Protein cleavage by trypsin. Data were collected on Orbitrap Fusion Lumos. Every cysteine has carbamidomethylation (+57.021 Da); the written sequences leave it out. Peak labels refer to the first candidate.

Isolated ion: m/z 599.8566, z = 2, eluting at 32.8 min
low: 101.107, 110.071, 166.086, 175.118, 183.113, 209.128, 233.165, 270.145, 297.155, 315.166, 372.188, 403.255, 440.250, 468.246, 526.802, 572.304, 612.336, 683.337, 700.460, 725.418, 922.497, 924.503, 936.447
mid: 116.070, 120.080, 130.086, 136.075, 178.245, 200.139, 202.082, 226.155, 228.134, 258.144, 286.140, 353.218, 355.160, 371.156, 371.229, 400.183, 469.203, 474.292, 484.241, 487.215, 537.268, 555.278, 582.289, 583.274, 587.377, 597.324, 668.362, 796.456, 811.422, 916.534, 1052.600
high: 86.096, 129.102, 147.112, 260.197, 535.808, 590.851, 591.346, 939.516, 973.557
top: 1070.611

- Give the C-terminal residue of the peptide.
  Lysine, i.e. K.

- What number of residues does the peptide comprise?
  11 residues long.

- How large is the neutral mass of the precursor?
  Subtract 1.00728 from the m/z and multiply the result by 2: 1197.699 Da.

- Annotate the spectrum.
  L/I immonium = 86.10, a1 = 101.11, y1-H2O = 129.10, y1-NH3 = 130.09, y1 = 147.11, b2-NH3 = 209.13, b2 = 226.16, y2 = 260.20, internal-PGSE = 371.16, y3 = 403.26, y4 = 474.29, internal-PGSEI = 484.24, b10²⁺ = 526.80, y10²⁺ = 535.81, y5 = 587.38, precursor-H2O²⁺ = 590.85, precursor-NH3²⁺ = 591.35, internal-PGSEIL = 597.32, b6 = 612.34, y6 = 700.46, b7 = 725.42, b8 = 796.46, y8 = 916.53, b9 = 939.52, y9 = 973.56, b10 = 1052.60, y10 = 1070.61

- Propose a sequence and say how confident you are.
  KPGSEILAE[Methyl]LK, probability 90%